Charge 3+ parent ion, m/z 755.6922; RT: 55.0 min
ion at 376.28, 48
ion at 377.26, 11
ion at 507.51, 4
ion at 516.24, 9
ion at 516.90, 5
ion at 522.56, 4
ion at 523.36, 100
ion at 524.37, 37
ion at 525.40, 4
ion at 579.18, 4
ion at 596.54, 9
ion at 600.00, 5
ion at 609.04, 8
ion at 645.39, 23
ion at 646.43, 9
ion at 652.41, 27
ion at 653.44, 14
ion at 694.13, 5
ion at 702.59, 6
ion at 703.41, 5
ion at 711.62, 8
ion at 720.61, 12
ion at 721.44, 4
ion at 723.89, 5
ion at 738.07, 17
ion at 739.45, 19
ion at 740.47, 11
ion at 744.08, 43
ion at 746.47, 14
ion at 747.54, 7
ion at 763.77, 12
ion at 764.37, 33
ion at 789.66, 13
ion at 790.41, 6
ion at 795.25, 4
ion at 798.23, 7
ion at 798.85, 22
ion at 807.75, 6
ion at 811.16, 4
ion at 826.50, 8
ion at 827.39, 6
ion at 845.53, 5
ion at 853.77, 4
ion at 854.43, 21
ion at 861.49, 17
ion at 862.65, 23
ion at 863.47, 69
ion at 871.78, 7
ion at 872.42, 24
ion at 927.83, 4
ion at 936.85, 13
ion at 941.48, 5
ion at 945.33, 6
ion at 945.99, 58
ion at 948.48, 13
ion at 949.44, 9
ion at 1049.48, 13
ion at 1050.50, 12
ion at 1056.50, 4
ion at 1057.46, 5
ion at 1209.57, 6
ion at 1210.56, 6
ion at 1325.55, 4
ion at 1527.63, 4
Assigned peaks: y1 = 376.28, y2 = 523.36, y3 = 652.41, y4 = 739.45, y5 = 826.50, y6 = 941.48, y7 = 1056.50, y8²⁺ = 609.04, y12²⁺ = 811.16, b4 = 645.39, b5 = 746.47, b6 = 861.49, b7 = 948.48, b8 = 1049.48, b9 = 1209.57, b11²⁺ = 720.61, b12²⁺ = 763.77, b15²⁺ = 945.33, b8-H2O²⁺ = 516.24, b9-H2O²⁺ = 596.54, y1 isotope = 377.26, y2 isotope = 524.37, b4 isotope = 646.43, y3 isotope = 653.44, y4 isotope = 740.47, b5 isotope = 747.54, b7 isotope = 949.44
Leading candidate: (+229.16)-TNSLTDSTC(+57.02)DDSSEFK(+229.16)
Confidence: 99%
PTMs: a TMT 6/10/11-plex tag on the N-terminus, carbamidomethylation on C9 and a TMT 6/10/11-plex tag on K16; Elemental formula: C87[13C]8H151N21[15N]2O38S; Theoretical neutral mass: 2264.0520 Da; Error: +1.2 ppm; Share of listed intensity explained: 49%; Taxon: Homo sapiens; Precursor neutral mass: 2264.055 Da; Order not fixed by the main ion series: T1-L4

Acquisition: Sample: Homo sapiens. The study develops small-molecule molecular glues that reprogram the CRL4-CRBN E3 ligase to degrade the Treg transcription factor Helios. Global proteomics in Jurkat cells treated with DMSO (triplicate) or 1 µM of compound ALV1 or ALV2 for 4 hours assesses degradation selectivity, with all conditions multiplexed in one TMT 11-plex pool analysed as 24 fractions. Enzyme: trypsin. Mass spectrometer Orbitrap Fusion Lumos, fragmentation CID. Fragment tolerance: 0.5 m/z.